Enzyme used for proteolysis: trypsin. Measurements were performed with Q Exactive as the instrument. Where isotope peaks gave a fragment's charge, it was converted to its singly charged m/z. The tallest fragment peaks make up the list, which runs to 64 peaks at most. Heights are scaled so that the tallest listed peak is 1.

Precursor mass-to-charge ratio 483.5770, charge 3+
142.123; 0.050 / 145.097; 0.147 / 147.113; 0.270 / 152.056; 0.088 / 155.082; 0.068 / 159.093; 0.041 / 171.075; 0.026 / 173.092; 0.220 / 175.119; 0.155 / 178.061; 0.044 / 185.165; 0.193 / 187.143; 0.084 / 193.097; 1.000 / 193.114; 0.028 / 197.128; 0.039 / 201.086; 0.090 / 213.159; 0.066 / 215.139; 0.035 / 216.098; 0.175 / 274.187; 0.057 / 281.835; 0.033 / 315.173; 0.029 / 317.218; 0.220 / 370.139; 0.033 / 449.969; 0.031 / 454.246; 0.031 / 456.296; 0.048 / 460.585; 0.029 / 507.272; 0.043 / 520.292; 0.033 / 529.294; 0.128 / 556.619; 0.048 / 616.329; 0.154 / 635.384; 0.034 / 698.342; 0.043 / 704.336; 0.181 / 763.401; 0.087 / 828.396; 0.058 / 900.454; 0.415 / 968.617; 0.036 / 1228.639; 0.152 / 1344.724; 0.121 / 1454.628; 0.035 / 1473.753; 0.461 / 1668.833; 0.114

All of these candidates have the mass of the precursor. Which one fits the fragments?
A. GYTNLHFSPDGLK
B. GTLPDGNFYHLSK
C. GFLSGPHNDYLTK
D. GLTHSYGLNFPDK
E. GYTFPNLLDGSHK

The peptide is GYTNLHFSPDGLK (A).

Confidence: near certain, 99%
Interpreted peaks:
193.097 a2
900.454 y8
147.113 y1
317.218 y3
216.098 internal TN
616.329 y6
1228.639 y11
529.294 y5
763.401 y7
507.272 y9 2+